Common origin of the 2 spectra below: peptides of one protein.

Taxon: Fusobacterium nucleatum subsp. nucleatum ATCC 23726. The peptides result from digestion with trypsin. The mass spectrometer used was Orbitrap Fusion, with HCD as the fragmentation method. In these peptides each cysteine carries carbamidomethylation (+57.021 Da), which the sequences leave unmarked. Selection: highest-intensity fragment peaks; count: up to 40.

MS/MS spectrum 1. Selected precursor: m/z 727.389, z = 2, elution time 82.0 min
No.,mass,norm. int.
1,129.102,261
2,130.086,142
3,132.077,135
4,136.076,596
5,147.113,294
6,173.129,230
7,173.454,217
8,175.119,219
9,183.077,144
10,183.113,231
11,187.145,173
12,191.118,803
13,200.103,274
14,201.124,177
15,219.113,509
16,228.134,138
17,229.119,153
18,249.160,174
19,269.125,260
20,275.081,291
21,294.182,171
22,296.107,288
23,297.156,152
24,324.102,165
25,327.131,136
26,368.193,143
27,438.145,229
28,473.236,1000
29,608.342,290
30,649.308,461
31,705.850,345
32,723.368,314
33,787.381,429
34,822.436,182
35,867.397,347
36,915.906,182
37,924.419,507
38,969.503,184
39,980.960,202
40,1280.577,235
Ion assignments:
m/z 147.113: y_1 +K
m/z 608.342: y_5
m/z 723.368: y_6 +D
m/z 822.436: y_7 +V
m/z 969.503: y_8 +F
m/z 200.103: b_2 +AQ
m/z 129.102: y_1-H2O
m/z 130.086: y_1-NH3
m/z 183.077: b_2-NH3
m/z 269.125: b_3-H2O
m/z 368.193: b_4-H2O
m/z 136.076: imm. Y
Match: AQSVVFVDYQGIK [0.99]

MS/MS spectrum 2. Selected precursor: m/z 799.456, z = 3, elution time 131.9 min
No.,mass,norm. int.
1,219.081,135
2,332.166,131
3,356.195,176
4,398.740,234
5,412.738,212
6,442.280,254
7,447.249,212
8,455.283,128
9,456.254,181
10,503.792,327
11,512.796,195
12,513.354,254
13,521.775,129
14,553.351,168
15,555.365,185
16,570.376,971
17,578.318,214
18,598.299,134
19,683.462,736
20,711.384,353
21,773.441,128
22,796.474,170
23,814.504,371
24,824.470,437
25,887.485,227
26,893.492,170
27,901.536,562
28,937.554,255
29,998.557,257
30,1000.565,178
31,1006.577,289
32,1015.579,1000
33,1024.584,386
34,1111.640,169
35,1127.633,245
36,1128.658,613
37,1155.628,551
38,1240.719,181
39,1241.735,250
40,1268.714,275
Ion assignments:
m/z 513.354: y_4
m/z 570.376: y_5 +G
m/z 683.462: y_6 +L
m/z 814.504: y_7 +M
m/z 901.536: y_8 +S
m/z 1015.579: y_9 +N
m/z 1128.658: y_10 +L
m/z 711.384: b_6
m/z 356.195: b_6(2+)
m/z 824.470: b_7 +L
m/z 412.738: b_7(2+)
m/z 937.554: b_8 +L
m/z 1024.584: b_9 +S
m/z 512.796: b_9(2+)
m/z 1155.628: b_10 +M
m/z 578.318: b_10(2+)
m/z 1268.714: b_11 +L
m/z 553.351: y_5-NH3
m/z 998.557: y_9-NH3
m/z 1111.640: y_10-NH3
m/z 1006.577: b_9-H2O
m/z 503.792: b_9-H2O(2+)
m/z 796.474: a_7
m/z 1127.633: a_10
m/z 1240.719: a_11
m/z 219.081: SM internal
m/z 332.166: LSM internal
m/z 598.299: PSREQ internal
Match: LPSREQLLSMLLNSMLGPIRK [0.99]

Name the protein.
Large ribosomal subunit protein uL10 (rplJ, Q8RHI4).

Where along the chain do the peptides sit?
AQSVVFVDYQGIK (20-32), LPSREQLLSMLLNSMLGPIRK (133-153).

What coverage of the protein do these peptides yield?
They cover 20% of the protein, 34 of its 170 residues.